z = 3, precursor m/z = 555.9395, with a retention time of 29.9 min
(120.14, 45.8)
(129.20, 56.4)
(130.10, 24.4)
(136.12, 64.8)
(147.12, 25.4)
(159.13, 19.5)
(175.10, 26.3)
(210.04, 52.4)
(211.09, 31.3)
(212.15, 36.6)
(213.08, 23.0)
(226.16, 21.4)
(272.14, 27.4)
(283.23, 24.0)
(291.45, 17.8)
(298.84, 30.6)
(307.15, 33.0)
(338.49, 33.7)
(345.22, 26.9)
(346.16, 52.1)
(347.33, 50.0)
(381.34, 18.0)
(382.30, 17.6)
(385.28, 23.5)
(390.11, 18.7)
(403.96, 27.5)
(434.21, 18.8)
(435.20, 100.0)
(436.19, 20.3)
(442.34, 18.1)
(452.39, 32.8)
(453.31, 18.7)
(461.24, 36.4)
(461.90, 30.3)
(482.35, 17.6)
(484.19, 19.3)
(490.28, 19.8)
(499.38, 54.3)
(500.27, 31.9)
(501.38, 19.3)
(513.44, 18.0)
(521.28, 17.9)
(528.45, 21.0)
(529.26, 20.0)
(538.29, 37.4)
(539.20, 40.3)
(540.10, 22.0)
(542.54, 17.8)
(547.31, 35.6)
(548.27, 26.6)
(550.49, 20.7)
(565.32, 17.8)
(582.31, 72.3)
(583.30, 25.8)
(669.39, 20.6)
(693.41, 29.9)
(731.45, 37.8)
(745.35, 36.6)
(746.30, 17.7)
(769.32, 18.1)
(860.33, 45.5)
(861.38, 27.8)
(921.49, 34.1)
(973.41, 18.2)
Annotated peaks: 147.12 [y1]; 307.15 [y2]; 435.20 [y4]; 582.31 [y5]; 745.35 [y6]; 860.33 [y7]; 973.41 [y8]; 769.32 [y13^2]; 513.44 [y13^3]; 565.32 [b5]; 283.23 [b5^2]; 693.41 [b6]; 403.96 [b7^2]; 921.49 [b8]; 461.24 [b8^2]; 129.20 [y1-H2O]; 434.21 [b4-H2O]; 547.31 [b5-H2O]; 452.39 [b8-H2O^2 or b4]; 120.14 [immonium F]; 136.12 [immonium Y]; 436.19 [y4 M+1]; 583.30 [y5 M+1]; 746.30 [y6 M+1]; 861.38 [y7 M+1]
Peptide candidates:
- KGHQ(deam)LQLDYFGAC(cam)K (probable, 85%)
- KGHQLQ(deam)LDYFGAC(cam)K (outside chance, 10%)
Chemical formula: C74H112N20O22S
Monoisotopic mass: 1664.7981 Da
Mass error: -0.8 ppm
Share of listed intensity explained: 45%
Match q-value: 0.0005
Protein: SPARC-like protein 1 (SPARCL1, Q14515)
Organism: Homo sapiens
Observed mass: 1664.797 Da

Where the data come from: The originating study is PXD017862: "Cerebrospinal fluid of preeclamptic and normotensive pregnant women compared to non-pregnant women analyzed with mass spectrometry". The sample was taken from Homo sapiens. Experimental condition: material: cerebrospinal fluid. Digestion of the proteins employed trypsin. How were the spectra acquired? On Orbitrap Fusion Lumos, using HCD. The fragment scans are low resolution (about ±0.5 m/z).